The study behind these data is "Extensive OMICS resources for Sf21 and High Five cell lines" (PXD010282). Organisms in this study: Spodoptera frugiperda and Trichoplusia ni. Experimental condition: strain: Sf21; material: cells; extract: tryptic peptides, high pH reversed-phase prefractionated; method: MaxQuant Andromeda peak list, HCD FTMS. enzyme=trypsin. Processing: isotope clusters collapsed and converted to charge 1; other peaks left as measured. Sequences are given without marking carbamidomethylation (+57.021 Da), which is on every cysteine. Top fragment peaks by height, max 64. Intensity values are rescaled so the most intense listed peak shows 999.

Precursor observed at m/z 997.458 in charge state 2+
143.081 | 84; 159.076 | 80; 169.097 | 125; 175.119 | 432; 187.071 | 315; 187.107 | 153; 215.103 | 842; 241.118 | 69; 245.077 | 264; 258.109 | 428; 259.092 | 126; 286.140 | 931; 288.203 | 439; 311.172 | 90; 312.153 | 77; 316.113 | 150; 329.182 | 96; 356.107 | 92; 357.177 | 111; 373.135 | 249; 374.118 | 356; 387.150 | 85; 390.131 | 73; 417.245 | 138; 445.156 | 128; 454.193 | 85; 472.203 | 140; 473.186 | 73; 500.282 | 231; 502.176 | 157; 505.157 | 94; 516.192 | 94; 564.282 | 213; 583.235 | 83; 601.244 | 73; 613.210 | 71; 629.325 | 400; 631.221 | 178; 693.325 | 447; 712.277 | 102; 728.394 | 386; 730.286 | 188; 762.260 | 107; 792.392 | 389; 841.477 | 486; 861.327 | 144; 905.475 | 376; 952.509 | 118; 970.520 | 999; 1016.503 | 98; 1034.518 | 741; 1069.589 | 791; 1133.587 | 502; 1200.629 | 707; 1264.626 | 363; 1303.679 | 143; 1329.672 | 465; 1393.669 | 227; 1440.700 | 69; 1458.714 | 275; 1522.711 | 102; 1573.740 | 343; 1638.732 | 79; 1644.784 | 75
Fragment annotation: internal-AA 143.081; internal-DA-CO 159.076; y(1) 175.119; internal-DA 187.071; a(2) 187.107; b(2) 215.103; internal-DE 245.077; internal-DAA 258.109; internal-EE 259.092; b(3) 286.140; y(2) 288.203; internal-ADE 316.113; a(4) 329.182; internal-DEE-H2O 356.107; b(4) 357.177; internal-DAAD 373.135; internal-DEE 374.118; internal-AADE 387.150; internal-EEM 390.131; y(3) 417.245; internal-ADEE 445.156; b(5)-H2O 454.193; b(5) 472.203; y(4)-CH4SO 500.282; internal-DEEM 505.157; y(4) 564.282; b(6)-H2O 583.235; b(6) 601.244; y(5)-CH4SO 629.325; y(5) 693.325; b(7)-H2O 712.277; y(6)-CH4SO 728.394; b(7) 730.286; y(6) 792.392; y(7)-CH4SO 841.477; b(8) 861.327; y(7) 905.475; y(8)-CH4SO 970.520; y(8)-H2O 1016.503; y(8) 1034.518; y(9)-CH4SO 1069.589; y(9) 1133.587; y(10)-CH4SO 1200.629; y(10) 1264.626; y(11)-CH4SO 1329.672; y(11) 1393.669; y(12)-CH4SO 1458.714; y(12) 1522.711; y(13)-CH4SO 1573.740; y(14)-CH4SO 1644.784
Proposed peptide: VDAADEEMVELVEM(+15.99)EIR
Conf.: 99%
Modifications: oxidation on M14; Elemental formula: C82H136N20O33S2; Explained intensity: 91%; Bonds covered: 15 of 16; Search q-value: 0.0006; Protein: Elongation factor Tu (LOC118266754, A0A2H1X2I4); Protein's organism: Spodoptera frugiperda; Precursor neutral mass: 1992.901 Da; Order not shown by the fragments: V1-D2